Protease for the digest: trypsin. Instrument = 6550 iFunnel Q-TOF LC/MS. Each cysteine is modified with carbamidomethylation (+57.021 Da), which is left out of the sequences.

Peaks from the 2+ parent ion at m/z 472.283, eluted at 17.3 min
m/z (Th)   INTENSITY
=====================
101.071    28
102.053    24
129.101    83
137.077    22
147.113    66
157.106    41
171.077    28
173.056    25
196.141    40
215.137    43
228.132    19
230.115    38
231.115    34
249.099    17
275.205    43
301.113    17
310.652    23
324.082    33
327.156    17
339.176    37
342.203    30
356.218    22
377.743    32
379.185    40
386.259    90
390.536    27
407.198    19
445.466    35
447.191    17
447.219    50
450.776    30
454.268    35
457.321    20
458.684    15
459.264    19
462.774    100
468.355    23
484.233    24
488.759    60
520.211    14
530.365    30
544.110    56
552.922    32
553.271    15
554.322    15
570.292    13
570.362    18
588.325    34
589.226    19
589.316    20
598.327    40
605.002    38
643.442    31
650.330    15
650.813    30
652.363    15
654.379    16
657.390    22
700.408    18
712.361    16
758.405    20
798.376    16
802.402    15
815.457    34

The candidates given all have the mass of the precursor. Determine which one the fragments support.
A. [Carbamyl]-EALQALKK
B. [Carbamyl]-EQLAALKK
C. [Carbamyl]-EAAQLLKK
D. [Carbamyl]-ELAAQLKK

[Carbamyl]-EQLAALKK, choice B.

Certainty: 0.85
Peaks accounted for: 147.113 is y1, 275.205 is y2, 530.365 is y5, 643.442 is y6, 386.259 is y7++, 173.056 is b1, 301.113 is b2, 129.101 is y1-H2O, 377.743 is y7-NH3++, 101.071 is immonium Q